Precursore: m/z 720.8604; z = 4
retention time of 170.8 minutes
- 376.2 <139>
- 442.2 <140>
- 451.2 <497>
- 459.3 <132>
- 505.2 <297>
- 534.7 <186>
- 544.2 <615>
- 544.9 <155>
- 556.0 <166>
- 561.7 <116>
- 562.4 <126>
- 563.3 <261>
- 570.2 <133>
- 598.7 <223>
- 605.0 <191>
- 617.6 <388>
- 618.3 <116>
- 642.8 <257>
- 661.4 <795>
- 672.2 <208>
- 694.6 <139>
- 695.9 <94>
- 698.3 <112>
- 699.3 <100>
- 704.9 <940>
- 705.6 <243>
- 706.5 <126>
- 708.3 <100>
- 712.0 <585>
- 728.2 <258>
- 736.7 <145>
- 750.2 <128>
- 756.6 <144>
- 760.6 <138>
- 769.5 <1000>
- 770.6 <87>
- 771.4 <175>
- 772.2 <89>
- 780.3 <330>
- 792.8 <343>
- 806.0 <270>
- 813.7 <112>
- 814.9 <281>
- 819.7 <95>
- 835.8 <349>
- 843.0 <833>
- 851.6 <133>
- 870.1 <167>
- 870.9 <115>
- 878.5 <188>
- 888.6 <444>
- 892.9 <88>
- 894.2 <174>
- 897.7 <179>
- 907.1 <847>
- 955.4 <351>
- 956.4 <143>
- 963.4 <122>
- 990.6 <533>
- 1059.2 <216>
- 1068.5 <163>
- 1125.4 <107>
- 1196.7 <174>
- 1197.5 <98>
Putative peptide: AQELQQTGVLGAFESSFWHMQEK[+229.1629]
Probability: 99%
Modifications: a TMT 6/10/11-plex tag on K23; Elemental formula: C126[13C]4H195N32[15N]O39S; Monoisotopic mass: 2879.4115 Da; Backbone bonds with an ion: 15 of 22; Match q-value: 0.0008; Neutral mass: 2879.412 Da; Residues the ladder does not order: A1-L4, T7-V9, S16-F17, M20-Q21
Peak labels:
376.2 y1
442.2 b4
451.2 y5^2+
505.2 y2
544.2 y6^2+
563.3 b11^2+
570.2 b5
661.4 y8^2+
698.3 b6
704.9 y9^2+
769.5 y10^2+
780.3 b15^2+
843.0 y11^2+
878.5 y12^2+
897.7 b17^2+
907.1 y13^2+
955.4 b9
956.4 b9 isotope
963.4 y14^2+
990.6 b18^2+
1059.2 b19^2+
1068.5 b10
1125.4 b11
1196.7 b12

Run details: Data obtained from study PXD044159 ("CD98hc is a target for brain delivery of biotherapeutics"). This one is from Homo sapiens. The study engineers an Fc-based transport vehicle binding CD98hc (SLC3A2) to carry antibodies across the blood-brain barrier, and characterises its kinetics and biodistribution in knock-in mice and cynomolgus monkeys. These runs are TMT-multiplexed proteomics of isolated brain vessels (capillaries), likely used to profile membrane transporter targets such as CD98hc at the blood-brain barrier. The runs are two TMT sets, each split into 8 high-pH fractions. Proteolysis was carried out with trypsin. Note that the data were acquired on Orbitrap Fusion with CID fragmentation. Fragment masses are of low resolution, good to about 0.5 m/z.